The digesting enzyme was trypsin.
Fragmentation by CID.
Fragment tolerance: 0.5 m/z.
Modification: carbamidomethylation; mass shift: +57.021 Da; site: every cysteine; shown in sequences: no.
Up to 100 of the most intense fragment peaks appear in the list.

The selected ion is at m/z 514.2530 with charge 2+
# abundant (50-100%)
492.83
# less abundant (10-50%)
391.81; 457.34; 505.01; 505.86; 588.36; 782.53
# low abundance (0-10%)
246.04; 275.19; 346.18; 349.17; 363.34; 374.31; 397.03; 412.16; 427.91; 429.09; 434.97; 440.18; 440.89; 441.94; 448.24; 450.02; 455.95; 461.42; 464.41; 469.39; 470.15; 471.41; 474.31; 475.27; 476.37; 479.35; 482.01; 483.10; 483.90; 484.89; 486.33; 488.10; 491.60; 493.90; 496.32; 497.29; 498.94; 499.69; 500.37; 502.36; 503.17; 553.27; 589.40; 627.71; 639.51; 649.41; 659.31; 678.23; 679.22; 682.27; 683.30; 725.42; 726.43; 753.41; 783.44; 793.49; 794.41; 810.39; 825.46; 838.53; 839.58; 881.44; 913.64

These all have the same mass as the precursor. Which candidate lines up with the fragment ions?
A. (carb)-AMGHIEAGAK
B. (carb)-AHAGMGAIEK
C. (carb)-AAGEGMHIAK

A
Counting the matched b and y ions gives 18 for A, 5 for B and 7 for C.

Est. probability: 85%
Marked peaks: 346.18 [y4] | 363.34 [y7²⁺] | 391.81 [y8²⁺] | 440.18 [b4] | 457.34 [y9²⁺ or y5-H2O] | 475.27 [y5] | 476.37 [y5 isotope] | 505.01 [prec-H2O²⁺] | 553.27 [b5] | 588.36 [y6] | 589.40 [y6 isotope] | 682.27 [b6] | 683.30 [b6 isotope] | 725.42 [y7] | 726.43 [y7 isotope] | 782.53 [y8] | 783.44 [y8 isotope] | 881.44 [b9]